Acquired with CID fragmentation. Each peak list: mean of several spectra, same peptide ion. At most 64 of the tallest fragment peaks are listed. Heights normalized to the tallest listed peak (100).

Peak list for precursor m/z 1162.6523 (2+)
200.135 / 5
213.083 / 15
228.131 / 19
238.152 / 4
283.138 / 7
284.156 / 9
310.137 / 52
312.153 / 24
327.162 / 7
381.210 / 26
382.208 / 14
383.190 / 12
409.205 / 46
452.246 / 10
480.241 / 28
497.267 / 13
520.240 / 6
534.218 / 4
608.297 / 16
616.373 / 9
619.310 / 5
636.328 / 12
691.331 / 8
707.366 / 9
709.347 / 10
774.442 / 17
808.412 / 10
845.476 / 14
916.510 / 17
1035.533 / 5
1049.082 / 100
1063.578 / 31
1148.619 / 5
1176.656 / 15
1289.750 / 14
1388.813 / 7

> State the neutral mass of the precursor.
Subtract 1.00728 from the m/z and multiply the result by 2: 2323.290 Da.

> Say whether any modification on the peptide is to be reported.
None.

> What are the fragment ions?
200.135 -> a2; 213.083 -> internal PD; 228.131 -> b2; 310.137 -> internal PPD; 312.153 -> internal PDV; 383.190 -> internal PDVA; 409.205 -> internal PPDV; 480.241 -> internal PPDVA; 520.240 -> b5-NH3; 608.297 -> internal PPDVAQ; 616.373 -> y6; 619.310 -> b6-NH3; 636.328 -> b6; 707.366 -> b7; 774.442 -> y8; 845.476 -> y9; 916.510 -> y10; 1035.533 -> b10; 1049.082 -> y21^2+; 1063.578 -> y11; 1148.619 -> b11; 1176.656 -> y12; 1289.750 -> y13; 1388.813 -> y14

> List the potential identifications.
1) INPPDVAQTVLIFAAGTGISAIR 99%

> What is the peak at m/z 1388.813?
m/z 1388.813 corresponds to y14, i.e. the last 14 residues (VLIFAAGTGISAIR), charge 1+.

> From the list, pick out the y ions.
y6, y8, y9, y10, y11, y12, y13, y14 and y21.

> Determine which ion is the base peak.
mz=1049.082; ion=y21^2+; description=the last 21 residues (PPDVAQTVLIFAAGTGISAIR), charge 2+